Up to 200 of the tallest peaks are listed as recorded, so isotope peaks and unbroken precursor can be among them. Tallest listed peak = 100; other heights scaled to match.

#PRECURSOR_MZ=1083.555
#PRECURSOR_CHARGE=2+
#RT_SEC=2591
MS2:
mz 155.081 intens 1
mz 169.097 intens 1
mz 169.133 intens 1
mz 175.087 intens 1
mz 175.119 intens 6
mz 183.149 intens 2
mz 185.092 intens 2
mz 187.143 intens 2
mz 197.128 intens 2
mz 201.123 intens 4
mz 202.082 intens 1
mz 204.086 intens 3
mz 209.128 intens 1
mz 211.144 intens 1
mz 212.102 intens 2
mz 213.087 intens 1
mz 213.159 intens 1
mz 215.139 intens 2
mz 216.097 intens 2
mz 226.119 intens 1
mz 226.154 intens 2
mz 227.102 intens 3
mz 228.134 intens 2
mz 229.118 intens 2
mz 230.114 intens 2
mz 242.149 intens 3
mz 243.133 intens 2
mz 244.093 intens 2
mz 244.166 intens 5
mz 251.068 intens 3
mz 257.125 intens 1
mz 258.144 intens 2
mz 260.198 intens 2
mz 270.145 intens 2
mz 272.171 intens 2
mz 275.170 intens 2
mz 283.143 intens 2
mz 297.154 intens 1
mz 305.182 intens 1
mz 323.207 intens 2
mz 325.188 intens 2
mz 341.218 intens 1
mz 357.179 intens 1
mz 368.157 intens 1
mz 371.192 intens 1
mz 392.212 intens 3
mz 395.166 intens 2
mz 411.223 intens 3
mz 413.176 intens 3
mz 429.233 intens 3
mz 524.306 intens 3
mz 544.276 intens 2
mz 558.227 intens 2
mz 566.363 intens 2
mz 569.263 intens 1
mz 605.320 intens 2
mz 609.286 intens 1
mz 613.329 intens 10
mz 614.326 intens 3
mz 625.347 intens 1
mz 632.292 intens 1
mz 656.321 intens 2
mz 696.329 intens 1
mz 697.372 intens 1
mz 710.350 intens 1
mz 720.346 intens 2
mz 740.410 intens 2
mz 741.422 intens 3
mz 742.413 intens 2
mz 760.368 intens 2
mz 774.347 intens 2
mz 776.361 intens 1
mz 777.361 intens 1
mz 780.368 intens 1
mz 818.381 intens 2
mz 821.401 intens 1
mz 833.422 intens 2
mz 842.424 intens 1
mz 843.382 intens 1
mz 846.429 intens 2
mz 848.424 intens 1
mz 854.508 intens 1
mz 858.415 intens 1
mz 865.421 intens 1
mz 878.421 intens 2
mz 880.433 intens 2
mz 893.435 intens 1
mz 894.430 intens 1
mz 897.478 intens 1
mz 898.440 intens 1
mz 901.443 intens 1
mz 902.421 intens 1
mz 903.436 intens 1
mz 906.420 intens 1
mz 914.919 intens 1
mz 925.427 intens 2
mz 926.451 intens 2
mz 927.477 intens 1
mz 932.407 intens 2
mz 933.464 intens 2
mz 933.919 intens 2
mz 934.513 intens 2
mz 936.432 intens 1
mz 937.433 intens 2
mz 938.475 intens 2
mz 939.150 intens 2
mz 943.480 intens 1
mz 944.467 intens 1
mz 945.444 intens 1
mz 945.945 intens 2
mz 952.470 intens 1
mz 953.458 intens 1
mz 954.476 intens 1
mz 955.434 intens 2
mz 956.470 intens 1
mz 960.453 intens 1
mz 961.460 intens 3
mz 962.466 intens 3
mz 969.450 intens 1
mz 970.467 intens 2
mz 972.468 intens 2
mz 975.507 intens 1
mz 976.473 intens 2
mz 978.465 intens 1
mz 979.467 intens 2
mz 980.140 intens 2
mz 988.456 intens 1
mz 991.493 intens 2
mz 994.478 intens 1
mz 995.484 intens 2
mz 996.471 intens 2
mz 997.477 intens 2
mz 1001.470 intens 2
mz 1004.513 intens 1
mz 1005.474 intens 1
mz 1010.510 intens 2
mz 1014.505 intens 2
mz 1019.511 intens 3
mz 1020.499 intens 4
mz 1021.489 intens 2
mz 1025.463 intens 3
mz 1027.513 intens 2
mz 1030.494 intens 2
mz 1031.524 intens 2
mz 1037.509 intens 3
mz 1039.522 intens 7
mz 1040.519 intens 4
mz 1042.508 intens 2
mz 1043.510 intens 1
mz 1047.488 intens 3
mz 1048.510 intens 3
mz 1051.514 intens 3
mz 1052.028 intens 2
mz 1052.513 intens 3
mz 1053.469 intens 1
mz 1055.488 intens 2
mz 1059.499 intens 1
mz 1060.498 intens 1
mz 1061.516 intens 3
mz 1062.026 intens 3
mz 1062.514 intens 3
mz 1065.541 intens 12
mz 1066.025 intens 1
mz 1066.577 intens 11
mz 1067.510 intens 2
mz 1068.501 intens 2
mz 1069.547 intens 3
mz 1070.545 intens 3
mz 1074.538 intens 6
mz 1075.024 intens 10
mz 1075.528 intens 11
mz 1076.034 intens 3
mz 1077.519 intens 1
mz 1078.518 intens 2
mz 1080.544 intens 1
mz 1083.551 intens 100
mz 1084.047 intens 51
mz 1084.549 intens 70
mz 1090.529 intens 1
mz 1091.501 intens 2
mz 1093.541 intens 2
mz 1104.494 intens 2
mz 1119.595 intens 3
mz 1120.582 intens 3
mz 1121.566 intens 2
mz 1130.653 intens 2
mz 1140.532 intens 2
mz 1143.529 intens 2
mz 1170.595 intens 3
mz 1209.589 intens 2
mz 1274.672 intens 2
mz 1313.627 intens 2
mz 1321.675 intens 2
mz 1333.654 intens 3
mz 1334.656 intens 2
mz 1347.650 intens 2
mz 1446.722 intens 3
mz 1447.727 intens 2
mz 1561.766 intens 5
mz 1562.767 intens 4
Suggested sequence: LEEEADRLITYLDQTTQK [90%]
Elemental formula: C93H152N24O35 | Share of listed intensity explained: 47% | Bonds covered: 11 of 17 | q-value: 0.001 | Source protein: Cullin-4B (CUL4B, Q13620) | Taxon: Homo sapiens | Stretches of unproven order: L1-E2, E3-D6, Q14-T16
Fragment ions: [(215.139, "a2"), (243.133, "b2"), (258.144, "y2-17"), (275.170, "y2"), (605.320, "y5"), (720.346, "y6"), (740.410, "y12^2"), (833.422, "y7"), (843.382, "b7"), (953.458, "y16-18^2"), (956.470, "b8"), (978.465, "y8-18"), (979.467, "y8-17"), (1001.470, "b17-18^2"), (1010.510, "b17^2"), (1052.513, "b9-17"), (1069.547, "b9"), (1070.545, "b9 M+1"), (1074.538, "prec-18^2"), (1075.024, "prec-17^2"), (1075.528, "prec-17^2 M+1"), (1076.034, "prec-17^2 M+2"), (1083.551, "prec^2"), (1084.047, "prec^2 M+1"), (1084.549, "prec^2 M+2"), (1170.595, "b10"), (1333.654, "b11"), (1334.656, "b11 M+1"), (1446.722, "b12"), (1447.727, "b12 M+1"), (1561.766, "b13"), (1562.767, "b13 M+1")]

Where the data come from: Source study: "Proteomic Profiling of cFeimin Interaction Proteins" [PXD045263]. Source organism: Homo sapiens. The study searches for proteins that bind cFeimin in human skeletal muscle cells. Flag-tagged cFeimin was overexpressed by adenoviral infection in HSkMC cells, pulled down with anti-Flag beads after 48 h of differentiation, and two SDS-PAGE gel regions were analysed by mass spectrometry. Adenoviral overexpression of Flag-cFeimin in HSkMC, 48 h differentiation, anti-DYKDDDK agarose pull-down, Coomassie SDS-PAGE, gel regions 50-75 kDa and 75-150 kDa excised for in-gel digestion and LC-MS/MS on Orbitrap Fusion. Sample conditions: strain: HSkMC; material: skeletal muscle cells; genotype: overexpression of Flag-tagged cFeimin; treatment: adenoviral infection; bait Flag-cFeimin; time: 48 h differentiation; extract: anti-Flag (DYKDDDK) agarose pull-down; fraction: gel region 75-150 kDa. Enzyme: trypsin. MS instrument: Orbitrap Fusion | fragmentation: HCD.